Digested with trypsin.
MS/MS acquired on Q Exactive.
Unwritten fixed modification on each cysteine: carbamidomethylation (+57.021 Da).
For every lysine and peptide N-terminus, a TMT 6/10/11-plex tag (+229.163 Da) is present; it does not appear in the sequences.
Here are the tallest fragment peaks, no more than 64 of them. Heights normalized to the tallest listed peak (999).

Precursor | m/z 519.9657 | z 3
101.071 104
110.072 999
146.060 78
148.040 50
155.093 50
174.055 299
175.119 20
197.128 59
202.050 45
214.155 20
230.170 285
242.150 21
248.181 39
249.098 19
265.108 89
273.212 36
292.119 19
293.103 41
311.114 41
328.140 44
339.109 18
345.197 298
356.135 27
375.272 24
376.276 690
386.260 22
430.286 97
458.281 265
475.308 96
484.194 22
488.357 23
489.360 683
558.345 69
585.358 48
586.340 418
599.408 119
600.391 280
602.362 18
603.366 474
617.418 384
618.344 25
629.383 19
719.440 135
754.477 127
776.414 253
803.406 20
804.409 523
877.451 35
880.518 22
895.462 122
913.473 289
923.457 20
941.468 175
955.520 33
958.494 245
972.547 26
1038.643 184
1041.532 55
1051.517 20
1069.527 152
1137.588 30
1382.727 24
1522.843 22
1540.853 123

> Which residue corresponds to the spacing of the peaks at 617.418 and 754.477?
Taking the difference yields 137.059, in agreement with histidine (H), residue mass 137.059.

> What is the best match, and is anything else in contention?
DIQW[Dioxidation]HQIK [good]

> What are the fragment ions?
110.07 (imm H) | 376.28 (y1) | 489.36 (y2) | 804.41 (b4) | 586.34 (b3) | 617.42 (y3) | 345.20 (b1) | 913.47 (a5) | 230.17 (tag ion) | 600.39 (y3-NH3) | 458.28 (b2) | 776.41 (a4) | 941.47 (b5) | 1069.53 (b6) | 754.48 (y4) | 599.41 (y3-H2O) | 101.07 (imm Q) | 430.29 (a2) | 558.35 (a3) | 1041.53 (a6) | 328.14 (internal W[Dioxidation]H-CO) | 955.52 (y5-NH3) | 356.14 (internal W[Dioxidation]H) | 972.55 (y5) | 484.19 (internal QW[Dioxidation]H) | 242.15 (internal IQ) | 1051.52 (b6-H2O) | 214.16 (internal IQ-CO) | 923.46 (b5-H2O)

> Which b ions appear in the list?
b1, b2, b3, b4, b5 and b6.

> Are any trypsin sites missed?
No.

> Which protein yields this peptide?
Ribonuclease J 1 (rnj1, Q99V09), residues 521 to 528.